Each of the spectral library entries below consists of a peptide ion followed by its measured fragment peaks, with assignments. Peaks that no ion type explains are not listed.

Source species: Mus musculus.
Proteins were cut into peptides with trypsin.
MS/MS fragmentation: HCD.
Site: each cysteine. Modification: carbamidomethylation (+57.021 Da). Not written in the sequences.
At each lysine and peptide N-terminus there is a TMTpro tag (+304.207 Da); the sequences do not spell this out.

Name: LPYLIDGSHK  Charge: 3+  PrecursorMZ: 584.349
225.098 4 SH internal
233.129 6 PY-CO internal
261.124 8 PY internal
282.120 3 GSH internal
294.693 62 y(2)(2+)
305.215 19 whole tag
338.209 16 y(3)(2+)
357.715 8 y(4)-H2O(2+)
366.720 54 y(4)(2+)
374.208 8 PYL internal
390.304 14 a(1)
418.299 100 b(1)
424.234 24 y(5)(2+)
451.320 74 y(1)
480.776 15 y(6)(2+)
537.318 7 y(7)(2+)
578.347 36 precursor-H2O(3+)
588.379 37 y(2)
602.319 8 PYLID internal
641.860 6 b(9)-H2O(2+)
650.420 10 a(3)
650.865 6 b(9)(2+)
658.371 6 y(9)-H2O(2+)
667.376 46 y(9)(2+)
675.412 12 y(3)
678.415 92 b(3)
732.433 35 y(4)
763.505 9 a(4)
791.499 86 b(4)
829.450 5 y(5)-H2O
847.460 58 y(5)
904.584 17 b(5)
960.544 20 y(6)
1019.610 40 b(6)
1073.629 5 y(7)
1076.632 10 b(7)
1135.669 5 a(8)
1145.654 9 b(8)-H2O
1163.664 20 b(8)
1333.746 14 y(9)
Probability correct: 0.99

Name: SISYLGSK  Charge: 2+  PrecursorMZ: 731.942
305.214 38 whole tag
392.246 30 b(1)
451.320 67 y(1)
505.331 26 b(2)
538.352 21 y(2)
592.362 22 b(3)
595.374 100 y(3)
708.458 30 y(4)
737.416 16 b(4)-H2O
755.427 37 b(4)
868.509 50 b(5)
871.524 26 y(5)
925.529 15 b(6)
958.550 40 y(6)
1012.555 17 b(7)
1071.638 20 y(7)
Probability correct: 0.99

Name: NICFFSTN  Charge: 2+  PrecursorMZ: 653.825
120.081 100 imm. F
161.092 4 ST-CO internal
171.076 7 ST-H2O internal
189.087 6 ST internal
216.098 7 y(2)-H2O
217.082 9 y(2)-NH3
217.096 3 FS-H2O internal
234.108 20 y(2)
235.107 2 FS internal
267.149 4 FF-CO internal
280.112 2 CF-CO internal
295.144 1 FF internal
303.130 5 y(3)-H2O
305.214 1 whole tag
308.106 2 CF internal
321.140 4 y(3)
391.262 1 a(1)
419.257 23 b(1)
455.174 1 CFF internal
468.209 1 y(4)
504.347 5 a(2)
532.342 28 b(2)
664.377 8 a(3)
675.345 1 b(3)-NH3
692.372 65 b(3)
811.446 18 a(4)
839.440 69 b(4)
958.514 15 a(5)
986.509 30 b(5)
1045.546 4 a(6)
1055.530 12 b(6)-H2O
1073.541 11 b(6)
1156.579 2 b(7)-H2O
Probability correct: 0.99

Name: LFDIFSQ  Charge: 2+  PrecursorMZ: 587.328
120.081 100 imm. F
147.076 37 y(1)
217.083 8 y(2)-NH3
234.108 22 y(2)
305.215 29 whole tag
418.299 22 b(1)
565.366 10 b(2)
680.394 62 b(3)
793.479 33 b(4)
940.546 22 b(5)
Probability correct: 0.98

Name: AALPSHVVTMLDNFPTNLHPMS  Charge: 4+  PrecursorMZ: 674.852
120.081 100 imm. F
171.113 2 PT-CO internal
199.108 3 PT internal
201.106 5 PM-CO internal
229.101 6 PM internal
229.118 4 LD internal
230.077 5 DN internal
235.119 5 HP internal
313.151 5 PTN internal
334.142 11 y(3)
343.161 3 LDN internal
365.193 5 NLH internal
376.252 4 b(1)
426.234 8 PTNL internal
432.257 8 b(6)-H2O(2+)
439.712 3 y(8)-H2O(2+)
441.262 24 b(6)(2+)
447.288 8 b(2)
448.718 20 y(8)(2+)
453.192 5 y(4)-H2O
466.242 6 TNLH internal
471.202 5 y(4)
490.796 29 b(7)(2+)
540.330 28 b(8)(2+)
560.372 14 b(3)
563.293 37 PTNLH internal
581.849 49 b(9)-H2O(2+)
590.854 27 b(9)(2+)
647.368 23 b(10)-H2O(2+)
656.374 12 b(10)(2+)
698.328 6 y(6)
712.915 11 b(11)(2+)
726.444 3 b(5)-H2O
744.456 12 b(5)
770.429 43 b(12)(2+)
799.376 13 y(7)
818.450 3 b(13)-H2O(2+)
827.450 28 b(13)(2+)
878.417 4 y(8)-H2O
881.517 7 b(6)
896.429 63 y(8)
900.985 5 b(14)(2+)
980.583 6 b(7)
1079.650 5 b(8)
Probability correct: 0.99

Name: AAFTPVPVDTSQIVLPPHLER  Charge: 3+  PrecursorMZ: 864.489
120.081 6 imm. F
169.134 18 PV-CO internal
175.119 5 y(1)
197.128 10 PV internal
217.082 5 DT internal
305.214 7 whole tag
312.155 23 PVD internal
374.708 8 y(6)(2+)
376.251 9 b(1)
413.203 12 PVDT internal
447.289 14 b(2)
594.357 20 b(3)
628.294 14 PVDTSQ internal
651.358 7 y(5)
677.394 16 b(4)-H2O
695.405 56 b(4)
731.384 8 y(6)-NH3
748.410 89 y(6)
861.494 27 y(7)
891.526 100 b(6)
960.562 43 y(8)
1073.646 21 y(9)
1087.646 8 b(8)
1201.705 8 y(10)
1288.739 8 y(11)
1389.790 6 y(12)
1504.815 7 y(13)
1505.815 8 y(13) iso1
1700.932 12 y(15)
Probability correct: 0.99